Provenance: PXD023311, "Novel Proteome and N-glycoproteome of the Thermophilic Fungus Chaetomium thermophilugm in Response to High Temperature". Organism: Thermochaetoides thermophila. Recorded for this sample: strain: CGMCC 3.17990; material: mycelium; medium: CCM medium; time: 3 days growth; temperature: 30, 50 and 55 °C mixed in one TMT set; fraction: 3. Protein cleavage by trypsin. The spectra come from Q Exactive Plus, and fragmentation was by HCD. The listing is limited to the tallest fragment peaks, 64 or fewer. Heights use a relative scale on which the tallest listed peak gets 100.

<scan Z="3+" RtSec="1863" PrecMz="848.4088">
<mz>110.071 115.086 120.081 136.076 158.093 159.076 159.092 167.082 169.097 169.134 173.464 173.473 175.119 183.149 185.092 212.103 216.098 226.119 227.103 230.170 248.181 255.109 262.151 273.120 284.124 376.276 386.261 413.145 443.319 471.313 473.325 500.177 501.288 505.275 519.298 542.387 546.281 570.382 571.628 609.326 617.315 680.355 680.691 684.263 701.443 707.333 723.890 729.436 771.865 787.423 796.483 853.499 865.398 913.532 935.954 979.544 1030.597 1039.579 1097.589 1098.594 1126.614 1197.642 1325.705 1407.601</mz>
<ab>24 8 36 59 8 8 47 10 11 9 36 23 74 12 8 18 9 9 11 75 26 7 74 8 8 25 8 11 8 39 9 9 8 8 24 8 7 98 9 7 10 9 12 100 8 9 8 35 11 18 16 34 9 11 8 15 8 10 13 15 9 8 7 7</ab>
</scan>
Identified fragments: 684.263 y6+, 570.382 b4+, 230.170 intact tag, 262.151 y2+, 175.119 y1+, 136.076 Y immonium, 159.092 W immonium, 471.313 b3+, 853.499 b7+, 796.483 b6+, 227.103 int PE, 413.145 y3+, 167.082 int PS-H2O, 1039.579 b8+, 216.098 int NT, 1126.614 b9+, 500.177 y4+, 542.387 a4+, 1197.642 b10+, 185.092 int PS, 443.319 a3+, 159.076 int SA, 158.093 y1-NH3+, 273.120 int GNT, 284.124 int PEG, 255.109 int GNT-H2O, 1325.705 b11+
Possible peptides:
* [TMT6plex]-AGIVPEGWSAQYGNTVPSSC[Trioxidation]SR: highly likely
PTMs: a TMT 6/10/11-plex tag on the N-terminus and trioxidation on C20; Formula: C105[13C]4H168N29[15N]O38S; Explained intensity: 59%; Bonds covered: 13 of 21; Protein's organism: Chaetomium thermophilum; Precursor neutral mass: 2542.205 Da